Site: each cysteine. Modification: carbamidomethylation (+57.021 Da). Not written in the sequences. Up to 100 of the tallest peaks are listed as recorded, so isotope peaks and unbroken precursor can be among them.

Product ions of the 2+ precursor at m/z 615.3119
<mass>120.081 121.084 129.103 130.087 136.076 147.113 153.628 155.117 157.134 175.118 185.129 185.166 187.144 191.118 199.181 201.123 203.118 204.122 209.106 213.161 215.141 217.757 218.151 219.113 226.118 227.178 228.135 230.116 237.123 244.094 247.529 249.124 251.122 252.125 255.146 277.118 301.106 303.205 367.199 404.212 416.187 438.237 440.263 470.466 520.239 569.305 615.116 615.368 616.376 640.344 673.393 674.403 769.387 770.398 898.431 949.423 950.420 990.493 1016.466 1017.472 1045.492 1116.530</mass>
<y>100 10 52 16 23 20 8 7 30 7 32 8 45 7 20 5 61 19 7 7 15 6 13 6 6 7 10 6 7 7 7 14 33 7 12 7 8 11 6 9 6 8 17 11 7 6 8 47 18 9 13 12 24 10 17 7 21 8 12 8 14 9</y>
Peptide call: none found

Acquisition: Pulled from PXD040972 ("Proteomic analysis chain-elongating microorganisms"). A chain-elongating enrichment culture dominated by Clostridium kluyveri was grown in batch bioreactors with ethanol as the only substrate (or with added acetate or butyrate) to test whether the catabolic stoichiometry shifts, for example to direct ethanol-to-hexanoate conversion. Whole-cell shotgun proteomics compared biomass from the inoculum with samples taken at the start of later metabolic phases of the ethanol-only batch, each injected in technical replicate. Sample conditions: organism: Clostridium kluyveri-dominated enrichment culture; material: cell pellet; medium: mineral medium. Digestion was done with trypsin. How were the spectra acquired? On Q Exactive, using HCD.